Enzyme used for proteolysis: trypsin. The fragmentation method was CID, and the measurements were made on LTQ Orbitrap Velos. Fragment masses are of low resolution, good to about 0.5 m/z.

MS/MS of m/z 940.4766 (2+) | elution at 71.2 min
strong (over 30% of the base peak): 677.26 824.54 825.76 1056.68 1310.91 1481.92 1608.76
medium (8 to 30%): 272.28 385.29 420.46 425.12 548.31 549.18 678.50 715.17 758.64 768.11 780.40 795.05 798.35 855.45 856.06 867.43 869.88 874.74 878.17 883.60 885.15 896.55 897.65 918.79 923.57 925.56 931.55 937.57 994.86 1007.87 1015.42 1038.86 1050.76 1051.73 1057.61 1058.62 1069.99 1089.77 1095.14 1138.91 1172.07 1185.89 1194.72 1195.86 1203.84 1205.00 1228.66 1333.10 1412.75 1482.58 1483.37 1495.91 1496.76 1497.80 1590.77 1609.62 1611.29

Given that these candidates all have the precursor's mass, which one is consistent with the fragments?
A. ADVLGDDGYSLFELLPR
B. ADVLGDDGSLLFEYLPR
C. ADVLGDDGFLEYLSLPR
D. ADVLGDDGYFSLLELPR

Answer B: ADVLGDDGSLLFEYLPR. Tally of matched b and y ions: 7 for A, 15 for B, 7 for C and 7 for D.

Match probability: 99%
Explained peaks:
  272.28 y2
  385.29 y3
  548.31 y4
  549.18 y4 13C
  677.26 y5
  798.35 y14²⁺
  824.54 y6
  925.56 b10-H2O
  931.55 prec-H2O²⁺
  937.57 y7
  1050.76 y8
  1051.73 y8 13C
  1056.68 b11
  1057.61 b11 13C
  1194.72 y10
  1195.86 y10 13C
  1203.84 b12
  1481.92 y13
  1495.91 b14
  1590.77 b15-H2O
  1608.76 b15
  1609.62 b15 13C